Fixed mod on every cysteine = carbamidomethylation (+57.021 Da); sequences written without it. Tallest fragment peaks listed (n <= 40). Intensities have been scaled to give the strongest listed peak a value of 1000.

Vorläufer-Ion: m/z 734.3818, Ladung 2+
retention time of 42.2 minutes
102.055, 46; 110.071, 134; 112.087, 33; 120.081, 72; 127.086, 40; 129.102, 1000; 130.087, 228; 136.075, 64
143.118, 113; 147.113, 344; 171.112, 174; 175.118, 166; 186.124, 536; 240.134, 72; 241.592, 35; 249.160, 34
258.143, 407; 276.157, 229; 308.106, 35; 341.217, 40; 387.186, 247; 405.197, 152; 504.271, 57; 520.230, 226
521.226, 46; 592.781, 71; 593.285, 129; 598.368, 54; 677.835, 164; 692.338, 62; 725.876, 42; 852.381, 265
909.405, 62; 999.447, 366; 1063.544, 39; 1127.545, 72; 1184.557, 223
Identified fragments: 129.10 is y1-H2O, 186.12 is int GK, 258.14 is y2-H2O, 999.45 is y8, 147.11 is y1, 852.38 is y7, 387.19 is y3-H2O, 276.16 is y2, 130.09 is y1-NH3, 1184.56 is y10, 171.11 is b2, 677.84 is y12++, 405.20 is y3, 143.12 is a2, 1127.55 is y9, 120.08 is Imm-F, 592.78 is y10++, 692.34 is y6, 504.27 is y4, 598.37 is b6-H2O, 102.06 is Imm-E, 725.88 is precursor-NH3++, 341.22 is b4, 1063.54 is b10, 308.11 is int FC
Possible peptides:
1. IGIGKFCSTVEEK 0.99
Modified residues: only the fixed ones; Error: +3.5 ppm; Intensity explained: 83%; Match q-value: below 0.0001; Protein match: VWFA domain-containing protein (DPMN_143807, A0A9D4JKC9); Organism: Dreissena polymorpha

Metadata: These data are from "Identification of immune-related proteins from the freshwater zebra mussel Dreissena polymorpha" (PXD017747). The sample was prepared from Dreissena polymorpha. Protease: trypsin. Instrument | Q Exactive HF.